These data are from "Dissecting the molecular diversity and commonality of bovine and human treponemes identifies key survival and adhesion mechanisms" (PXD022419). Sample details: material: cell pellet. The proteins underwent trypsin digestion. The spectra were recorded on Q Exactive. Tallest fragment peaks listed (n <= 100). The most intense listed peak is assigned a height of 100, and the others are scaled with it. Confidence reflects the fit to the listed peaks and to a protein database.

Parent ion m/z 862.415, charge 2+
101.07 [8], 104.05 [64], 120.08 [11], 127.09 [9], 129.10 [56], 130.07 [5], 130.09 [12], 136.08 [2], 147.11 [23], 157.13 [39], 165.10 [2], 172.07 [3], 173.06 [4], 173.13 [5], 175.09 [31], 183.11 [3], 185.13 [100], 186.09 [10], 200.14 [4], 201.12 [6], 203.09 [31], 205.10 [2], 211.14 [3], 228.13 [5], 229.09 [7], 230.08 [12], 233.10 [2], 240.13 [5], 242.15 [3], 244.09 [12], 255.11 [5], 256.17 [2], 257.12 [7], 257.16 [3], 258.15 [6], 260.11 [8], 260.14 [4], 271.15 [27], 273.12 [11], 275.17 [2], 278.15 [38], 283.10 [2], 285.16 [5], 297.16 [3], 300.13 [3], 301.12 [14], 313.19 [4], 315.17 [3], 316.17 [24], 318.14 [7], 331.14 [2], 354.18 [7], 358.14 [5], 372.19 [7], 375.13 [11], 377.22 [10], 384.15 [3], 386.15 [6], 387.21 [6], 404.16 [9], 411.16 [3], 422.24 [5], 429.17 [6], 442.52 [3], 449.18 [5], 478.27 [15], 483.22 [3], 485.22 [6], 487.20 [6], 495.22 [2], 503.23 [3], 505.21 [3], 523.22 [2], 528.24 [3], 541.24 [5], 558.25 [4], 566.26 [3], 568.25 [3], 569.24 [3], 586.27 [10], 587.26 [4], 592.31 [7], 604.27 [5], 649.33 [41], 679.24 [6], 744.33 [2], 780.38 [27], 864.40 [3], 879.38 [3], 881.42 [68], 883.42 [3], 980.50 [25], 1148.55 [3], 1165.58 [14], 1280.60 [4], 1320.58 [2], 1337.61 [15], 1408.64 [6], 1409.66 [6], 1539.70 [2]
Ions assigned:
147.11	y1+ +K
278.15	y2+ +M
377.22	y3+ +V
478.27	y4+ +T
592.31	y5+ +N
649.33	y6+ +G
780.38	y7+ +M
881.42	y8+ +T
980.50	y9+ +V
1165.58	y11+ +GQ
1280.60	y12+ +D
1337.61	y13+ +G
1408.64	y14+ +A
1539.70	y15+ +M
185.13	b2+ +IA
316.17	b3+ +M
387.21	b4+ +A
744.33	b8+
129.10	y1-H2O+
130.09	y1-NH3+
260.14	y2-H2O+
864.40	y8-NH3+
1148.55	y11-NH3+
1320.58	y13-NH3+
541.24	b6-H2O+
157.13	a2+
172.07	internal GN
173.06	internal GD
173.13	internal VT-CO
175.09	internal AM-CO
183.11	internal VT-H2O
186.09	internal GQ
200.14	internal QV-CO
201.12	internal VT
203.09	internal AM
205.10	internal TM-CO
228.13	internal QV
230.08	internal GDG
233.10	internal TM
244.09	internal AGD
255.11	internal GNT-H2O
260.11	internal MAG
273.12	internal GNT
285.16	internal GQV
297.16	internal NTV-H2O
301.12	internal DGQ
315.17	internal NTV
331.14	internal AMAG
358.14	internal GDGQ
372.19	internal GNTV
375.13	internal MAGD
404.16	internal TMGN
101.07	Q immonium
104.05	M immonium
Matches:
#1 IAMAGDGQVTMGNTVMK | 99%
Chemical formula: C70H122N20O24S3 | Protein: ATP-dependent protease subunit HslV (hslV, A0A0B7GQE6) | Protein positions: 21-37 | Stretches of unproven order: I1-A2, G7-Q8